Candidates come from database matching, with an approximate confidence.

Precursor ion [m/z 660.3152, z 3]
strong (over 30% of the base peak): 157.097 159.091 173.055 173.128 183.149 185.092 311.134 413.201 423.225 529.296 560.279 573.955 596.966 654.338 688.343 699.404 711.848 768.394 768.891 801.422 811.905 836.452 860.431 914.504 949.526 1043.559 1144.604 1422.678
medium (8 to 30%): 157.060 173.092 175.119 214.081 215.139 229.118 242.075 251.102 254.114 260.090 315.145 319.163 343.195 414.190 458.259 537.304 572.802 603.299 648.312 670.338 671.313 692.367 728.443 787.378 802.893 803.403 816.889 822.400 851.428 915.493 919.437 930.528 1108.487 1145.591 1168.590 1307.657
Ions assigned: y3+ at 423.23, y4+ at 560.28, y5+ at 688.34, y6+ at 801.42, y7+ at 914.50, y8+ at 1043.56, y9+ at 1144.60, y9++ at 572.80, y10+ at 1307.66, y10++ at 654.34, y11+ at 1422.68, y11++ at 711.85, y12++ at 768.39, y13++ at 811.91, y14++ at 860.43, y14+++ at 573.96, b2+ at 173.06, b3+ at 260.09, y5-H2O+ at 670.34, y5-NH3+ at 671.31, y13-H2O++ at 802.89, y13-NH3++ at 803.40, y14-H2O++ at 851.43, b3-H2O+ at 242.08, int. SP-CO at 157.10, int. SP at 185.09, int. ID at 229.12, int. PSID at 413.20, y12++ M+1 at 768.89
Best candidate: GDSPSIDYTELLQHFEK
Confidence in the match: high, 99%
Chemical formula: C88H131N21O31 | Theoretical neutral mass: 1977.9320 Da | Precursor neutral mass: 1977.924 Da | Order taken from the database: G1-D2, F15-K17

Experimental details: The sample originates from Cricetulus griseus. The sample: strain: CHO-K1 (monoclonal antibody producing); material: cells; medium: SFM-II; treatment: 37 °C (no shift). Enzymatic digestion was performed using trypsin. Which instrument and fragmentation? Orbitrap Eclipse and HCD.